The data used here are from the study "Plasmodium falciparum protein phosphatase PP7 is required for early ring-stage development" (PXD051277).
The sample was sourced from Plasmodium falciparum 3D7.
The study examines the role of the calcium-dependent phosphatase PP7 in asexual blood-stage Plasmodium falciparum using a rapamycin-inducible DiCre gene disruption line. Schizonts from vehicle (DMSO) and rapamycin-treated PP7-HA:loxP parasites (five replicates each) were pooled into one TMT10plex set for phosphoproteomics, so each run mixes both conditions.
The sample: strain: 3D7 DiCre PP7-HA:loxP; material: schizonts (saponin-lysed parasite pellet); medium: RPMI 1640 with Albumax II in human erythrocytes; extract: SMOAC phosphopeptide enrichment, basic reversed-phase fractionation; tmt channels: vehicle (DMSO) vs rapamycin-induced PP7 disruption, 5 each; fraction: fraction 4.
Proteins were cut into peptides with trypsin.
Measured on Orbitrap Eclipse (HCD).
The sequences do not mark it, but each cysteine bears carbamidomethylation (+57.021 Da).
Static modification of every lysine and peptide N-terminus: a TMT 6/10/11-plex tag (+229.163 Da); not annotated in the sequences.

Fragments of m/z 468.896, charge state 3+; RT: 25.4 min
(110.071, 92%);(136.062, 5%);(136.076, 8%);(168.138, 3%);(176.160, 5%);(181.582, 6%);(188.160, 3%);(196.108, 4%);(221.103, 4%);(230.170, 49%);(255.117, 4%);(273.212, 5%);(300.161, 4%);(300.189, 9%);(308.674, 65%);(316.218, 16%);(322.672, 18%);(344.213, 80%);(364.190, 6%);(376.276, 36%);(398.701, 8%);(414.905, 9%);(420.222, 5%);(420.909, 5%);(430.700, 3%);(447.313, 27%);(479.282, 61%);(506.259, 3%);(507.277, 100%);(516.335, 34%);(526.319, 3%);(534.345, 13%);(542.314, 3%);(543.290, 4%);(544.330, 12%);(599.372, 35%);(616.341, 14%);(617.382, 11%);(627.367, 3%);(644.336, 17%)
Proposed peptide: NYHM[+15.9949]S[+79.9663]AK - 99%
Mods: oxidation on M4 and phosphorylation on S5
Chemical formula: C52[13C]8H96N13[15N]2O19PS
Intensity explained: 70%
Backbone bonds with an ion: 5 of 6
Taxon: Plasmodium falciparum
Observed mass: 1403.666 Da
Residues whose order the peaks leave open: M4-S5
Identified fragments: 110.071 immonium H; 136.076 immonium Y; 230.170 tag ion; 316.218 a1; 322.672 b3(2+); 344.213 b1; 376.276 y1; 430.700 b5-98(2+); 447.313 y2; 479.282 a2; 507.277 b2; 516.335 y3-98; 616.341 a3; 644.336 b3